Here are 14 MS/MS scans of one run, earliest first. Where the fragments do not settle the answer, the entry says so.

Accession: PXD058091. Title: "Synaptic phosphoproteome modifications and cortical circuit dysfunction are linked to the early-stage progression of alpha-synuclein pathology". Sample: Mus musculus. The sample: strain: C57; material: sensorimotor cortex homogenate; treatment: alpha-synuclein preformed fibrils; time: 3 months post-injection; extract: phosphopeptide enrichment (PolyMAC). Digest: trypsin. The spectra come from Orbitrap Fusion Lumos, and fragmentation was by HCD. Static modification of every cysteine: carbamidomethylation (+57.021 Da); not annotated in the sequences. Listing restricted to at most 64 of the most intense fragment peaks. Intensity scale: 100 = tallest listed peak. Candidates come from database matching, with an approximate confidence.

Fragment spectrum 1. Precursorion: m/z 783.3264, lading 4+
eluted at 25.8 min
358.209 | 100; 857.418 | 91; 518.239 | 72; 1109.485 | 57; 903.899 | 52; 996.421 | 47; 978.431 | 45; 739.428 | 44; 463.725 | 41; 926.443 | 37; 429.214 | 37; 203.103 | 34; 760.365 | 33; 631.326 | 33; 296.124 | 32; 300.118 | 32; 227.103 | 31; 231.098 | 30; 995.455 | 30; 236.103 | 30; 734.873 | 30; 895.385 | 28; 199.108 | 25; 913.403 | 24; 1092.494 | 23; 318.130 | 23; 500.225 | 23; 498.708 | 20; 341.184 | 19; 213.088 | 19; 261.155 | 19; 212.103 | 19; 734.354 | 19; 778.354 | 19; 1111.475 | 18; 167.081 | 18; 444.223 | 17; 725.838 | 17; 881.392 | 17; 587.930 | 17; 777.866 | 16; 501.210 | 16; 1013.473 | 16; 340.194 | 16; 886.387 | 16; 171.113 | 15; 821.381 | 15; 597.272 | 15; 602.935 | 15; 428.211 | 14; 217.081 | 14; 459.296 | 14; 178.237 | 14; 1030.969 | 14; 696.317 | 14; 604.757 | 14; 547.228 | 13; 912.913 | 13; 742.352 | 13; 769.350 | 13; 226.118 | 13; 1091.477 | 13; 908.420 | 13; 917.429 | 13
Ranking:
1. TPDGGHSSQEIKSETSS(+79.97)NPSS(+79.97)PEICPNK (confidence 0.55)
2. TPDGGHSSQEIKSETS(+79.97)SNPSS(+79.97)PEICPNK (confidence 0.25)
3. TPDGGHSSQEIKSET(+79.97)SSNPSS(+79.97)PEICPNK (confidence 0.05)
4. TPDGGHSSQEIKS(+79.97)ETSSNPSS(+79.97)PEICPNK (confidence 0.05)
Annotation, assuming the first: 171.113: a2, 199.108: b2, 203.103: int. ET-CO, 212.103: int. NP, 213.088: int. PD, 217.081: int. SE, 227.103: int. PE, 231.098: int. ET, 261.155: y2, 296.124: b3-H2O, 300.118: int. SET-H2O, 318.130: int. SET, 341.184: y3-NH3, 358.209: y3, 429.214: y7 2+, 463.725: y8-H3PO4 2+, 498.708: b10 2+, 501.210: y4-NH3, 518.239: y4, 547.228: b6-H2O, 597.272: int. PEICP, 604.757: y10 2+, 631.326: y5, 742.352: y6-H2O, 760.365: y6, 769.350: b15-NH3 2+, 777.866: b15 2+, 821.381: b16 2+, 857.418: y7, 912.913: b18-H3PO4 2+, 926.443: y8-H3PO4, 996.421: b10, 1013.473: y9-H3PO4, 1091.477: b11-H2O, 1109.485: b11

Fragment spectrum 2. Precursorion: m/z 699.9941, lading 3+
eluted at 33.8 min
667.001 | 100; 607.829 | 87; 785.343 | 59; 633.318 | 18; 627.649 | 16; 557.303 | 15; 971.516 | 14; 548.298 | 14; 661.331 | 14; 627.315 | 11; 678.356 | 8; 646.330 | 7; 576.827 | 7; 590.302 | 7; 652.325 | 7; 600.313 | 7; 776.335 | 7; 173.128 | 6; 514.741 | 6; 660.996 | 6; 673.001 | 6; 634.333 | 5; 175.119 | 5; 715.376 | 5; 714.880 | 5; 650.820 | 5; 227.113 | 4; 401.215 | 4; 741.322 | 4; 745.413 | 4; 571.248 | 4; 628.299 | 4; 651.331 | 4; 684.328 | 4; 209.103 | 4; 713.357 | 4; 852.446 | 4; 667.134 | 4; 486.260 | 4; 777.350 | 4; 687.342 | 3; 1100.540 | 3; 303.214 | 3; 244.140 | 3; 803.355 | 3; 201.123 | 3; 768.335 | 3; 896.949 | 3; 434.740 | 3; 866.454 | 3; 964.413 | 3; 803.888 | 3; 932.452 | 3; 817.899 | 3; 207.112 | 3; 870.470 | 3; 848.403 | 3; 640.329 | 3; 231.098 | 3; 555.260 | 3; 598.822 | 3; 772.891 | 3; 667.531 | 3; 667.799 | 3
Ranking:
1. AHPWTKDS(+79.97)PGAGHFTPGVR (confidence 0.65)
2. AHPWT(+79.97)KDSPGAGHFTPGVR (confidence 0.15)
3. AHPWTKDSPGAGHFT(+79.97)PGVR (confidence 0.05)
Annotation, assuming the first: 175.119: y1, 209.103: b2, 548.298: y11 2+, 640.329: y13-H3PO4 2+, 776.335: b14-H2O 2+, 785.343: b14 2+, 803.888: y15 2+, 852.446: y8-H2O, 870.470: y8

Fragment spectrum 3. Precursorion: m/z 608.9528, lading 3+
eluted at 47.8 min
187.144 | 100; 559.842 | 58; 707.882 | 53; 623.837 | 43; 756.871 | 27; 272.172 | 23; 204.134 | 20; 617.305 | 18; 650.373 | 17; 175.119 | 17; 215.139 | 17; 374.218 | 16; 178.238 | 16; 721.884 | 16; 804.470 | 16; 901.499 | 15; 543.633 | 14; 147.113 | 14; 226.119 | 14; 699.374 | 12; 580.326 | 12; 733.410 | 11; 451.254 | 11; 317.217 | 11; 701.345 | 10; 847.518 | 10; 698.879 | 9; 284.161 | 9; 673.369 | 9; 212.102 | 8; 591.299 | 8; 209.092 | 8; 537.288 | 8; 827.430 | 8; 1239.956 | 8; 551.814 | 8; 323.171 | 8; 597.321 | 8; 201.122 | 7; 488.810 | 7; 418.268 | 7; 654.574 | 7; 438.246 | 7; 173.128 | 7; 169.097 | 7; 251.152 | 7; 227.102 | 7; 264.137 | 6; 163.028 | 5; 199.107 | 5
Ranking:
1. TIS(+79.97)VSGS(+79.97)TAKDTVTIGK (confidence 0.60)
2. TIS(+79.97)VSGST(+79.97)AKDTVTIGK (confidence 0.35)
Annotation, assuming the first: 147.113: y1, 187.144: a2, 201.122: y4-NH3 2+, 204.134: y2, 215.139: b2, 284.161: b3-H3PO4, 317.217: y3, 418.268: y4, 551.814: y11-H3PO4 2+, 580.326: y12-H3PO4 2+, 623.837: y13-H3PO4 2+, 673.369: y14-H3PO4 2+, 733.410: y7, 756.871: y15-H3PO4 2+

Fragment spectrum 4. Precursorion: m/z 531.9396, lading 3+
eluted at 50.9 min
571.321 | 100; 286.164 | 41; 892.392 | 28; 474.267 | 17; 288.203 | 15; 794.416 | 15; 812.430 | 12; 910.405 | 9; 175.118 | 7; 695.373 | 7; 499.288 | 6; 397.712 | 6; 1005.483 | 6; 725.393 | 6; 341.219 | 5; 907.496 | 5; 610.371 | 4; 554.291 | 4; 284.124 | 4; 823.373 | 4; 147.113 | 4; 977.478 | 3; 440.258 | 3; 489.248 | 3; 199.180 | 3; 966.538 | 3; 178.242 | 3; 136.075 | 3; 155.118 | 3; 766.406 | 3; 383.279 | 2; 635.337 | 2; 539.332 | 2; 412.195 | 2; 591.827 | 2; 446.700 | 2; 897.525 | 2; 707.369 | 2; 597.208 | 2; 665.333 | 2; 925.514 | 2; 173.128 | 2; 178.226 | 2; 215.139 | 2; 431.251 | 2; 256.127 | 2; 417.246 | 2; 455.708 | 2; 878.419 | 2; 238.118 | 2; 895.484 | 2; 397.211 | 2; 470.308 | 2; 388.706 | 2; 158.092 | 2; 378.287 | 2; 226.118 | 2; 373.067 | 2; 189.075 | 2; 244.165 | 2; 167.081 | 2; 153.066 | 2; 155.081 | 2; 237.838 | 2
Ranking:
1. LLRSS(+79.97)ADSLPGELR (confidence 0.90)
2. LLRS(+79.97)SADSLPGELR (confidence 0.10)
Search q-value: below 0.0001
Annotation, assuming the first: 155.081: int. PG, 158.092: y1-NH3, 175.118: y1, 199.180: a2, 284.124: int. PGE, 286.164: y5 2+, 288.203: y2, 383.279: b3, 397.211: int. LPGE, 417.246: y3, 446.700: b8-H2O 2+, 455.708: b8 2+, 470.308: b4, 474.267: y4, 539.332: b5-H3PO4, 554.291: y5-NH3, 571.321: y5, 610.371: b6-H3PO4, 635.337: y12-H3PO4 2+, 725.393: b7-H3PO4, 812.430: b8-H3PO4, 823.373: b7, 892.392: b8-H2O, 910.405: b8, 925.514: b9-H3PO4, 1005.483: b9-H2O

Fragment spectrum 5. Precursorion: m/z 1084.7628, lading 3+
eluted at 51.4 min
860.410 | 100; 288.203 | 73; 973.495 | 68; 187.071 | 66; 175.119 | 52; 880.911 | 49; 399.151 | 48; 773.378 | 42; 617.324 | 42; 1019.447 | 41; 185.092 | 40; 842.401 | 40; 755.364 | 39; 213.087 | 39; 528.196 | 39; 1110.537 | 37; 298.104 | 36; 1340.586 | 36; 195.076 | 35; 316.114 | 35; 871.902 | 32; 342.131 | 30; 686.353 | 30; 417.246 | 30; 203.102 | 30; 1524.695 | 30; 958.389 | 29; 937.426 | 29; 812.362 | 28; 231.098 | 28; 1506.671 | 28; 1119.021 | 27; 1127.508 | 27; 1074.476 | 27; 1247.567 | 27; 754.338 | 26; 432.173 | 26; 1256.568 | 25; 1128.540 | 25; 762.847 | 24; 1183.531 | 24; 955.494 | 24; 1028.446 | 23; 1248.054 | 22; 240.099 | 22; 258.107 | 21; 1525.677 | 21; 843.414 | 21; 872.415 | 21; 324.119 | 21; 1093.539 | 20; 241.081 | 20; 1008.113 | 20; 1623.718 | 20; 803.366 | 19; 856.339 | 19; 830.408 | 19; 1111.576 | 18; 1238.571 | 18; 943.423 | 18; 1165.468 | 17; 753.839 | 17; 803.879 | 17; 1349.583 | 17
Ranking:
1. ETEGEEQAQYMHVGS(+79.97)CQHLSSS(+79.97)AEELR (confidence 0.70)
2. ETEGEEQAQY(+79.97)MHVGSCQHLSSS(+79.97)AEELR (confidence 0.10)
3. ETEGEEQAQYMHVGS(+79.97)CQHLSS(+79.97)SAEELR (confidence 0.05)
Annotation, assuming the first: 175.119: y1, 203.102: a2, 213.087: b2-H2O, 231.098: b2, 288.203: y2, 298.104: int. EGE-H2O, 316.114: int. EGE, 342.131: b3-H2O, 399.151: b4-H2O, 417.246: y3, 432.173: int. YMH, 528.196: b5-H2O, 617.324: y5, 686.353: y6-H3PO4, 773.378: y7-H3PO4, 856.339: b8-H2O, 860.410: y8-H3PO4, 958.389: y8, 973.495: y9-H3PO4, 1165.468: b10

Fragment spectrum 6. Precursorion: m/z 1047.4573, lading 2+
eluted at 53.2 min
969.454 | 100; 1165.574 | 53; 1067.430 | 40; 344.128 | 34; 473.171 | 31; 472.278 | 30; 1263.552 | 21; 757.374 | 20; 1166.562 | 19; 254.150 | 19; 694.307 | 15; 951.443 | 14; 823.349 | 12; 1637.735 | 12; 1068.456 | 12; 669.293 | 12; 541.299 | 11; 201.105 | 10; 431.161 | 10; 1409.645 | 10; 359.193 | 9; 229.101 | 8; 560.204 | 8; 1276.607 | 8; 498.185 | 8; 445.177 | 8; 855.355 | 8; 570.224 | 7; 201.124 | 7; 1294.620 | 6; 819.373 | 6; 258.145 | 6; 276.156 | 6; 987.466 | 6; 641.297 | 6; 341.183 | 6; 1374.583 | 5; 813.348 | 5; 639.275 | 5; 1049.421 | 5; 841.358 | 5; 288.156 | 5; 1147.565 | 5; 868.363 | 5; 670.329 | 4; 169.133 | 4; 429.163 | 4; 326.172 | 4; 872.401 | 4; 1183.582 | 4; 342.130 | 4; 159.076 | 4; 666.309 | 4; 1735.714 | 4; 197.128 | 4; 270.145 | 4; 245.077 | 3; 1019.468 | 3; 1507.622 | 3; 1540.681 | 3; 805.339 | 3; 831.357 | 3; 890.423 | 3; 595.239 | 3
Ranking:
1. ASLSPMDEPVPDSES(+79.97)PVEK (confidence 0.99)
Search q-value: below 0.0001
Annotation: 159.076: b2, 169.133: int. PV-CO, 197.128: int. PV, 201.105: int. PM-CO, 201.124: int. SL, 229.101: int. PM, 245.077: int. DE, 254.150: b3-H2O, 258.145: y2-H2O, 270.145: int. SLS-H2O, 276.156: y2, 288.156: int. SLS, 326.172: int. EPV, 341.183: b4-H2O, 342.130: int. DEP, 344.128: int. PMD, 359.193: b4, 429.163: int. PDSE, 431.161: int. SPMD, 472.278: y4, 473.171: int. PMDE, 541.299: y5-H3PO4, 570.224: int. PMDEP, 639.275: y5, 669.293: int. PMDEPV, 757.374: y7-H3PO4, 813.348: b8-H2O, 819.373: y15-H3PO4 2+, 831.357: b8, 855.355: y7, 868.363: y15 2+, 872.401: y8-H3PO4, 969.454: y9-H3PO4, 1049.421: y9-H2O, 1067.430: y9, 1165.574: y11-H3PO4, 1263.552: y11, 1294.620: y12-H3PO4, 1374.583: y12-H2O, 1409.645: y13-H3PO4, 1507.622: y13, 1540.681: y14-H3PO4, 1637.735: y15-H3PO4, 1735.714: y15

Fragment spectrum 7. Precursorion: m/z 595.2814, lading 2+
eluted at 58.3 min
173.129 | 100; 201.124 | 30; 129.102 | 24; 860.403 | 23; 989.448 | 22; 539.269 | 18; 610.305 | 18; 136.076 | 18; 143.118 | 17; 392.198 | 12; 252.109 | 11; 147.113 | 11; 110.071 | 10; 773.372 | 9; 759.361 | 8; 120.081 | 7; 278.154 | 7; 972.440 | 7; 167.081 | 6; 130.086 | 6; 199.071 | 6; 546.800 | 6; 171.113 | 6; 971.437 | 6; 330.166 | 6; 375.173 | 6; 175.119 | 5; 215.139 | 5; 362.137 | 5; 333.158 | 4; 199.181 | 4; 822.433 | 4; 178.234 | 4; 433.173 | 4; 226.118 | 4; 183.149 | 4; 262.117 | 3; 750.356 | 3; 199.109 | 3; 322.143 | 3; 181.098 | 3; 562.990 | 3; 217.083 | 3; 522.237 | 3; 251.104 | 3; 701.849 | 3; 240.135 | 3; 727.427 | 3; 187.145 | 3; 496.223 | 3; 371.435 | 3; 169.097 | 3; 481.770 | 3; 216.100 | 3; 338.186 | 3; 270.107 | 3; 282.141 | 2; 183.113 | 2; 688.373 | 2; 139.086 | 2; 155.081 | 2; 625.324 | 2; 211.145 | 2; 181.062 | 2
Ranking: not identified

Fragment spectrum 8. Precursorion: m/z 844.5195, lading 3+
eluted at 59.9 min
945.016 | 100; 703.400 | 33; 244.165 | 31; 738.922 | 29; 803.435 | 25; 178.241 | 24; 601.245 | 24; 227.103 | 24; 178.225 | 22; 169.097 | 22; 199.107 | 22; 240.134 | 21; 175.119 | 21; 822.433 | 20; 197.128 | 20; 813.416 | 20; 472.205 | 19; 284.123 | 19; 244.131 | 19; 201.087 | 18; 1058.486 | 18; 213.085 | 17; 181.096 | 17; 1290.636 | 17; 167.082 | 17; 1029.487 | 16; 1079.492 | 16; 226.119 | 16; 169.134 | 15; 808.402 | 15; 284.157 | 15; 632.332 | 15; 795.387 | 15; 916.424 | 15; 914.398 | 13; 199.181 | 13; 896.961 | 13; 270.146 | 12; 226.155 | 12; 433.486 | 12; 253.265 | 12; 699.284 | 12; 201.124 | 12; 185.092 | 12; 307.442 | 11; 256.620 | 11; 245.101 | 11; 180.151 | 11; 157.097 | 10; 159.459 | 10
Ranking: unassigned

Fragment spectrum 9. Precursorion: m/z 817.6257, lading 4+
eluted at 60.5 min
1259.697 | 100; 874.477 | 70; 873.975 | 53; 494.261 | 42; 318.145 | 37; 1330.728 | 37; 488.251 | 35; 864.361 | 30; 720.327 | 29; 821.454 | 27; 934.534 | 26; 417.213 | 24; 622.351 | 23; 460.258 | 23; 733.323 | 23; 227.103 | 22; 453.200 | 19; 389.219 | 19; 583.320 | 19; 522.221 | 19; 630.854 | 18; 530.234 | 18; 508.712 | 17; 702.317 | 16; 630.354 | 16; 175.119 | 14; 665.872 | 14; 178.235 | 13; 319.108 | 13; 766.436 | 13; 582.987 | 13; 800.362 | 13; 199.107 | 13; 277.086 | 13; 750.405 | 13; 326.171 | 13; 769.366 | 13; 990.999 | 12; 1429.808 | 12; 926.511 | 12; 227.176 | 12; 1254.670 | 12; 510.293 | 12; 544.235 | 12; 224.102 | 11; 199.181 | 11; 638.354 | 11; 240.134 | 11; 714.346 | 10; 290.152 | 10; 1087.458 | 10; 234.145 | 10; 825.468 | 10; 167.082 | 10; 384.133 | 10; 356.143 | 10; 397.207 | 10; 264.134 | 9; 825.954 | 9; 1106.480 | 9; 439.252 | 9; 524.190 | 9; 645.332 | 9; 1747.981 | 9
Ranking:
1. M(+15.99)EGKGDVMS(+79.97)TACGTPGYVAPEVLAQKPYSK (confidence 0.35)
2. M(+15.99)EGKGDVMSTACGT(+79.97)PGYVAPEVLAQKPYSK (confidence 0.35)
3. M(+15.99)EGKGDVMST(+79.97)ACGTPGYVAPEVLAQKPYSK (confidence 0.20)
Annotation, assuming the first: 199.107: y3 2+, 234.145: y2, 277.086: b2, 318.145: int. PGY, 319.108: int. CGT, 326.171: int. PEV, 389.219: int. KPY, 397.207: y3, 417.213: int. PGYV, 439.252: int. PEVL, 488.251: int. PGYVA, 494.261: y4, 510.293: int. PEVLA, 582.987: y16 3+, 583.320: y16 3+ isotope, 622.351: y5, 630.354: y11 2+, 630.854: y11 2+ isotope, 638.354: int. PEVLAQ, 665.872: y12 2+, 733.323: b7, 750.405: y6, 800.362: b8-CH4SO, 821.454: y7, 864.361: b8, 873.975: y16 2+, 874.477: y16 2+ isotope, 934.534: y8, 1259.697: y11, 1330.728: y12, 1429.808: y13

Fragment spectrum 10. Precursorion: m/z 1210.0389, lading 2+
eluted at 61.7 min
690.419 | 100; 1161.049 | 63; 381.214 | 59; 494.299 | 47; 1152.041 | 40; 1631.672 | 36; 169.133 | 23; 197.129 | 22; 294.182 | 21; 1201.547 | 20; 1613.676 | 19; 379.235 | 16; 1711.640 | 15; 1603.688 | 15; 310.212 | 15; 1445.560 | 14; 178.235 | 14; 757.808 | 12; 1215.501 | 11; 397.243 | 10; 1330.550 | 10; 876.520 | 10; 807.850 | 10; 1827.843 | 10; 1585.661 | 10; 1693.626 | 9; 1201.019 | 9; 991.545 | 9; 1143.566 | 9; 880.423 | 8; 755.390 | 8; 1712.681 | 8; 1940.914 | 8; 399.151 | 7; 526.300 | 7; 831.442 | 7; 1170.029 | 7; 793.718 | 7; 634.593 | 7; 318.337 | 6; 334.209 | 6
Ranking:
1. ESEAQDS(+79.97)VSRGSDDSVPVISFK (confidence 0.40)
2. ESEAQDSVS(+79.97)RGSDDSVPVISFK (confidence 0.25)
3. ESEAQDSVSRGS(+79.97)DDSVPVISFK (confidence 0.20)
Annotation, assuming the first: 169.133: int. VP-CO, 197.129: int. VP, 294.182: y2, 310.212: int. PVI, 381.214: y3, 397.243: int. PVIS, 399.151: b4-H2O, 494.299: y4, 690.419: y6, 876.520: y8, 880.423: y16 2+, 991.545: y9, 1161.049: precursor-H3PO4 2+, 1330.550: b13-H3PO4, 1631.672: b16-H3PO4, 1711.640: b16-H2O

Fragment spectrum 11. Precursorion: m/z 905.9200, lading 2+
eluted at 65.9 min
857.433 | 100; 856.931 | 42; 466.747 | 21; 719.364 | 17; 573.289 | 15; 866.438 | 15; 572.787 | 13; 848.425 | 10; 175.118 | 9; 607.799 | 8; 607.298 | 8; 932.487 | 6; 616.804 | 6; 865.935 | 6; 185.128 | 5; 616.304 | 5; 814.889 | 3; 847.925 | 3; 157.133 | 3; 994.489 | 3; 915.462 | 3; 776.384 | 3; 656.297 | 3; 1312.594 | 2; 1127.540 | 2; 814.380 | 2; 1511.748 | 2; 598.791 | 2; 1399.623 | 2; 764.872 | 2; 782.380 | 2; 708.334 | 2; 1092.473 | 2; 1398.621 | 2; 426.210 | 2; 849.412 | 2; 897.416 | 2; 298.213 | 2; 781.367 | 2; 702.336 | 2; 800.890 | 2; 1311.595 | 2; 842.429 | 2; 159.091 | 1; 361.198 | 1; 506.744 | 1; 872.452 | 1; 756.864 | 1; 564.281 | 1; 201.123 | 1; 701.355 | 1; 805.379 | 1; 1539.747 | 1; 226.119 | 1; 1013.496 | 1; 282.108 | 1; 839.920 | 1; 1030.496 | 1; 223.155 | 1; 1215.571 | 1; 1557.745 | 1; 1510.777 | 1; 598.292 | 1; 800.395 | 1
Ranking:
1. LALSDS(+79.97)PDGRPGGFWR (confidence 0.90)
2. LALS(+79.97)DSPDGRPGGFWR (confidence 0.05)
Annotation, assuming the first: 157.133: a2, 159.091: imm(W), 175.118: y1, 185.128: b2, 201.123: int. LS, 298.213: b3, 361.198: y2, 426.210: int. PDGR, 466.747: y8 2+, 572.787: y10 2+, 573.289: y10 2+ isotope, 607.298: y11-H3PO4 2+, 607.799: y11-H3PO4 2+ isotope, 702.336: y6-NH3, 708.334: y13-H3PO4 2+, 719.364: y6, 764.872: y14-H3PO4 2+, 781.367: b8-H3PO4, 800.395: y15-H3PO4 2+, 800.890: y15-H3PO4 2+ isotope, 856.931: precursor-H3PO4 2+, 915.462: y8-NH3, 932.487: y8, 994.489: b10-H3PO4, 1030.496: y9-NH3, 1092.473: b10, 1127.540: y10-NH3

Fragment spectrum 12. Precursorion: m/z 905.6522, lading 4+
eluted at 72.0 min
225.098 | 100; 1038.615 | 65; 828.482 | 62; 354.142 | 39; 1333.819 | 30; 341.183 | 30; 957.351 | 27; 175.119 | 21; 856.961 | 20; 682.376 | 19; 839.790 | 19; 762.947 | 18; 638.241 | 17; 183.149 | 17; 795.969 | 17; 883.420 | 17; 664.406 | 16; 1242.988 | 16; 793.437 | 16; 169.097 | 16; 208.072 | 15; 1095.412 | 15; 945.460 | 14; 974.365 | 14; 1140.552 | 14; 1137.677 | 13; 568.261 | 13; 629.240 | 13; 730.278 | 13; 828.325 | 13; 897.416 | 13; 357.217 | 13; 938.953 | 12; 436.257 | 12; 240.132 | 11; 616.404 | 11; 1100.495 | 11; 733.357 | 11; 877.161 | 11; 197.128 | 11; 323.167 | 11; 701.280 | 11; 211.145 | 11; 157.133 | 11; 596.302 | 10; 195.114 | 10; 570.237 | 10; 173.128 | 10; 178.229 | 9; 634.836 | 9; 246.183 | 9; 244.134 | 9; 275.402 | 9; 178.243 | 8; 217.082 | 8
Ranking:
1. SHETDGGS(+79.97)AHGDEEDDGPHFEPVVPLPDKIEVK (confidence 0.65)
2. SHET(+79.97)DGGSAHGDEEDDGPHFEPVVPLPDKIEVK (confidence 0.25)
Annotation, assuming the first: 225.098: b2, 246.183: y2, 341.183: int. PDK, 354.142: b3, 357.217: y3-H2O, 616.404: y5, 664.406: int. PLPDKI, 682.376: int. PDKIEV, 762.947: b21 3+, 828.482: y7, 839.790: b17-H3PO4 2+, 1038.615: y9, 1137.677: y10, 1333.819: y12

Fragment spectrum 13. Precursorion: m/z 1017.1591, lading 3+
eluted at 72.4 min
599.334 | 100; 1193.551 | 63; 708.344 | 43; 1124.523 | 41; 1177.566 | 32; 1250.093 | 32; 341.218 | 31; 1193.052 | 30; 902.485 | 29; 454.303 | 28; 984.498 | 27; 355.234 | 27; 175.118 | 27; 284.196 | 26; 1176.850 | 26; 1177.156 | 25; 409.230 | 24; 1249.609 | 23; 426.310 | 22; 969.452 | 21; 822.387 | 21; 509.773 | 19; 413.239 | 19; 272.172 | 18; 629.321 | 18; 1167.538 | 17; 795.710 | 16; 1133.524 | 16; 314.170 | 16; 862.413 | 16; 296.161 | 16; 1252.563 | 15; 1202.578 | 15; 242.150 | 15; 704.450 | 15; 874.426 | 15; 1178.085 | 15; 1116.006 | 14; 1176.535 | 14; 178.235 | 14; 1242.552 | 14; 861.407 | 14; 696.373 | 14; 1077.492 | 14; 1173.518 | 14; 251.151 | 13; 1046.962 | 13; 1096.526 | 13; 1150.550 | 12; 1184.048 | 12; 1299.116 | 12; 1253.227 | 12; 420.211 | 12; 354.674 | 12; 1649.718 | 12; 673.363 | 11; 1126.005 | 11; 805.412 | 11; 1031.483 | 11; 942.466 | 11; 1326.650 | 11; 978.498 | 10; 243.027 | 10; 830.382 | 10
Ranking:
1. LGIAVIHGEAQDAESDLVDGRHS(+79.97)PPMVR (confidence 0.90)
Annotation: 175.118: y1, 242.150: int. GIA, 284.196: b3, 341.218: int. GIAV, 355.234: b4, 426.310: a5, 454.303: b5, 509.773: y9-H3PO4 2+, 599.334: y5, 673.363: y12-H3PO4 2+, 704.450: b7, 805.412: y7-H3PO4, 874.426: y16-H3PO4 2+, 984.498: precursor-H3PO4 3+, 1031.483: y19-H3PO4 2+, 1124.523: y21-H3PO4 2+, 1173.518: y21 2+, 1193.052: y22-H3PO4 2+, 1193.551: y22-H3PO4 2+ isotope, 1249.609: y23-H3PO4 2+, 1299.116: y24-H3PO4 2+

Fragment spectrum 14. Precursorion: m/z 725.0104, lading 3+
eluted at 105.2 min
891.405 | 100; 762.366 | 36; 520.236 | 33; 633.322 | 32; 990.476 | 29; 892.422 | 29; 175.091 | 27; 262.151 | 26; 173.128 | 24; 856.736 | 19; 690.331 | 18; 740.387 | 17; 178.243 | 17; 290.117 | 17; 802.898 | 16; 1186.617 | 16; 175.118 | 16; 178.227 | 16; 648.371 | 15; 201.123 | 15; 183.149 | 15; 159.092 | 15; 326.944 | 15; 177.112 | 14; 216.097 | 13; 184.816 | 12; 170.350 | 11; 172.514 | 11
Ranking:
1. AMSIAS(+79.97)ILTNTVEELEESR (confidence 0.50)
2. AMSIASILT(+79.97)NTVEELEESR (confidence 0.30)
3. AMSIASILTNT(+79.97)VEELEESR (confidence 0.05)
4. AMS(+79.97)IASILTNTVEELEESR (confidence 0.05)
Annotation, assuming the first: 173.128: int. SI-CO, 175.091: a2, 175.118: y1, 201.123: int. SI, 216.097: int. TN, 262.151: y2, 290.117: b3, 520.236: y4, 633.322: y5, 762.366: y6, 891.405: y7, 990.476: y8